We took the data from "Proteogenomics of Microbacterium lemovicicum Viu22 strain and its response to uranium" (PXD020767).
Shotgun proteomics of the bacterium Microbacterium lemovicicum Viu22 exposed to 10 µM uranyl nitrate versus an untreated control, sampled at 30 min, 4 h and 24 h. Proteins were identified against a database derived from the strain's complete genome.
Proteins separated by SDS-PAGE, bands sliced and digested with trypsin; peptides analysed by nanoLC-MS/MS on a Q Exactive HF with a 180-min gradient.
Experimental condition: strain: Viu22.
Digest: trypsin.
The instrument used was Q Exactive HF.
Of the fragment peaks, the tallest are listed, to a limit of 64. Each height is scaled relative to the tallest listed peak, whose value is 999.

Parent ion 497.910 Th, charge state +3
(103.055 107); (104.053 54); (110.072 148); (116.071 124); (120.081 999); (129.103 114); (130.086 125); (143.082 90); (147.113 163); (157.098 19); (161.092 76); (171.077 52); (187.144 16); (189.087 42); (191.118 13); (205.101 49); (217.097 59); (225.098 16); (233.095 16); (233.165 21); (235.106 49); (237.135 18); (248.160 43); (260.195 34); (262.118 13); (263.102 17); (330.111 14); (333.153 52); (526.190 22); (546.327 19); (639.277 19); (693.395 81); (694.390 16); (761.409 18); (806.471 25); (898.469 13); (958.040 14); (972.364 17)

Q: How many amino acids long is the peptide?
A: Number of residues: 13.

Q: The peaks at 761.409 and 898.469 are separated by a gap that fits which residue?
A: It works out to 137.060, which fits histidine (H) (residue mass 137.059).

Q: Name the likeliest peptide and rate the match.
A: FDTMVHSADDILK (very high)

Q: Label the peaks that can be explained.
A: 104.053 (immonium M), 110.072 (immonium H), 120.081 (immonium F), 129.103 (y1-H2O), 130.086 (y1-NH3), 147.113 (y1), 187.144 (y3^2+), 205.101 (internal TM-CO), 225.098 (internal HS), 233.095 (internal TM), 235.106 (a2), 237.135 (internal VH), 260.195 (y2), 263.102 (b2), 761.409 (y7), 898.469 (y8)